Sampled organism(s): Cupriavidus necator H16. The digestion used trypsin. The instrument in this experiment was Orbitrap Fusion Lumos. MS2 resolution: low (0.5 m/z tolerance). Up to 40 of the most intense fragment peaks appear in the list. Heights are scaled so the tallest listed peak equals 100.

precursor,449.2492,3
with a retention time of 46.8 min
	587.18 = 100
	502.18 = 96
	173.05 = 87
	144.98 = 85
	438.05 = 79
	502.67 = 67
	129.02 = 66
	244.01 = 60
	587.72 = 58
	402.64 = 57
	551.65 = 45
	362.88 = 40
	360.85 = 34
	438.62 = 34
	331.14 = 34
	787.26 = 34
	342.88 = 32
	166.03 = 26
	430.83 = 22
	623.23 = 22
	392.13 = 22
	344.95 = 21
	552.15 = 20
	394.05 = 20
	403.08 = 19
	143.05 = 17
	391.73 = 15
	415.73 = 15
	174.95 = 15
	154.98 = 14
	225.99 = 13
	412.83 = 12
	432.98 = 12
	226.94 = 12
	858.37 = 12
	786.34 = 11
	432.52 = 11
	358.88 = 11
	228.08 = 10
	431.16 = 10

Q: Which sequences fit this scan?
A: TAAVKAPGFGDRR
Estimated confidence: confident, 99%

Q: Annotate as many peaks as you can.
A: 587.18: y11++, 502.18: y9++, 173.05: b2+, 144.98: a2+, 438.05: y8++, 244.01: b3+, 402.64: y7++, 551.65: y10++, 331.14: y2+, 166.03: y2++, 623.23: y12++, 392.13: y11+++, 415.73: y12+++, 174.95: y1+, 154.98: b2-H2O+, 225.99: b3-H2O+, 858.37: y8-NH3+, 786.34: y7-H2O+

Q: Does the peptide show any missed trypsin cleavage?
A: 2 missed, following K5 and R12.

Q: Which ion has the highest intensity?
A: m/z 587.18 = y11++; the last 11 residues (AVKAPGFGDRR), charge 2+.

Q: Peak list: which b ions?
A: b2 and b3.